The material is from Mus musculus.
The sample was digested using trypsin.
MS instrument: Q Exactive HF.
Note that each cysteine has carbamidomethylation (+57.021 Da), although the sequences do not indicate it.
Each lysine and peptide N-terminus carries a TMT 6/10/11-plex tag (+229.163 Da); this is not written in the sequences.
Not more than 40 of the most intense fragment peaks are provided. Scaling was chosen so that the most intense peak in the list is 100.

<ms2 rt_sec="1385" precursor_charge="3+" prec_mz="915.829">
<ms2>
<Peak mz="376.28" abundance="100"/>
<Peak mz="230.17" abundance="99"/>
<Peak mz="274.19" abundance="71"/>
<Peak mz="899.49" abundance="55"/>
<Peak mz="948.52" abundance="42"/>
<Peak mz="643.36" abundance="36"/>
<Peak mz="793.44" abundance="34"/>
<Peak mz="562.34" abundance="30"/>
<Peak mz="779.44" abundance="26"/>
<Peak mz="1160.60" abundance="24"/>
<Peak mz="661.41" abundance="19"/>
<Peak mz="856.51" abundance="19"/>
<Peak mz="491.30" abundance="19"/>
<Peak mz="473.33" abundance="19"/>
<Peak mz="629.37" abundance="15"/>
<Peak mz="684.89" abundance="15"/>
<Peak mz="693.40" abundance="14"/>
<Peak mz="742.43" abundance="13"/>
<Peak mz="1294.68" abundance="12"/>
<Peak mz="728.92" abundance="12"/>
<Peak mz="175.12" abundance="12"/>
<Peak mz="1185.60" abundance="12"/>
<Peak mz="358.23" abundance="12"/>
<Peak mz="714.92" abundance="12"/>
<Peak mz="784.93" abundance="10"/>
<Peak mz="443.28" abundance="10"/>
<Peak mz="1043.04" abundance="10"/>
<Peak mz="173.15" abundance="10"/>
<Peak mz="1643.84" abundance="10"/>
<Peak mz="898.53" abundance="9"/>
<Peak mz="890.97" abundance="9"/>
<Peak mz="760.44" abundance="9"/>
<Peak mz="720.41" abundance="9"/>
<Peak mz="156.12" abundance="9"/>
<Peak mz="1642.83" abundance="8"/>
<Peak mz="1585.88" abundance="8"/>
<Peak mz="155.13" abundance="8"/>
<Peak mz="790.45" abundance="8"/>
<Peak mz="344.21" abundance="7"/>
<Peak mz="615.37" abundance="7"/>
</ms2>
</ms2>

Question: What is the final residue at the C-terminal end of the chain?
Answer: K, lysine.

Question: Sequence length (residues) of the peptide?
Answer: Its length is 18 residues.

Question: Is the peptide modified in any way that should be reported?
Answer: Negative.

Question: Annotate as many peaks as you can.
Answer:
376.28 y_1
491.30 y_2
562.34 y_3
661.41 y_4
790.45 y_5
948.52 y_7
1160.60 y_9
358.23 b_1
629.37 b_6 2+
693.40 b_7 2+
728.92 b_8 2+
1585.88 b_9
793.44 b_9 2+
899.49 b_11 2+
1043.04 b_14 2+
1185.60 b_17 2+
684.89 b_7-NH3 2+
720.41 b_8-NH3 2+
784.93 b_9-NH3 2+
890.97 b_11-NH3 2+
230.17 whole tag

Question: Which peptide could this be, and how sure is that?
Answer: QKQREEQAEPDGTEVADK
P(correct): 99%

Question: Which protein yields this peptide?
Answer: Myosin-2 (Myh2, G3UW82), residues 369 to 386 (other genes whose proteins hold it: 5).

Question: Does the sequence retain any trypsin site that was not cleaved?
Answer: Uncut after K2 and R4; total 2.